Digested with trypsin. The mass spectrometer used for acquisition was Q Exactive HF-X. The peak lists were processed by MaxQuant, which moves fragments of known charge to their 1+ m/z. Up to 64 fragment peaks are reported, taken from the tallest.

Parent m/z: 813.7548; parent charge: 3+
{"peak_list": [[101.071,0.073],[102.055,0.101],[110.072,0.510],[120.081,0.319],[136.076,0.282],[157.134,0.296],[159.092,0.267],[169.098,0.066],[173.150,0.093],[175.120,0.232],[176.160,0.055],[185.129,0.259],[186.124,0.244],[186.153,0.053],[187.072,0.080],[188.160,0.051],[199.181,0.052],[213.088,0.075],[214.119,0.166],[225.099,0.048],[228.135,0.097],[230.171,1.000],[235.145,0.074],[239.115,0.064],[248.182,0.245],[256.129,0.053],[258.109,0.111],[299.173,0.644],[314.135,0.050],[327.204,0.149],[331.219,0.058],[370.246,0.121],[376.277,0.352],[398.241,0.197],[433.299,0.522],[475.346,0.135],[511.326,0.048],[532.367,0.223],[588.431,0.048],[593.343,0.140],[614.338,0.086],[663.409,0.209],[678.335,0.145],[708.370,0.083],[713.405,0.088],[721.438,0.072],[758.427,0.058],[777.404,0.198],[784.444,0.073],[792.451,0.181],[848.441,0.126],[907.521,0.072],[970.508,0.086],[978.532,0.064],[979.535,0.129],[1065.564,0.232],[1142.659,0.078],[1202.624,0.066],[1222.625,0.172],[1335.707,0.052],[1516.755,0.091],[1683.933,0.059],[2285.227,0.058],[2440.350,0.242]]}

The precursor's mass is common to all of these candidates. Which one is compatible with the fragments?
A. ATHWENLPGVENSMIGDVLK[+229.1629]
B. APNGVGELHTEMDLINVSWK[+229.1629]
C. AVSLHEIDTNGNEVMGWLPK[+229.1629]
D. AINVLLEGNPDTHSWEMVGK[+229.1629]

The answer is D, AINVLLEGNPDTHSWEMVGK[+229.1629]. The counts of b and y ions that match are 3 for A, 2 for B, 1 for C and 12 for D.

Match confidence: almost certain, 99%
What each peak is: 102.055 -> imm E, 110.072 -> imm H, 157.134 -> a2, 159.092 -> imm W, 185.129 -> b2, 230.171 -> cleaved tag, 299.173 -> b3, 314.135 -> int PDT, 327.204 -> int INV, 370.246 -> a4, 376.277 -> y1, 398.241 -> b4, 433.299 -> y2, 511.326 -> b5, 532.367 -> y3, 663.409 -> y4, 792.451 -> y5, 978.532 -> y6, 1065.564 -> y7, 1202.624 -> y8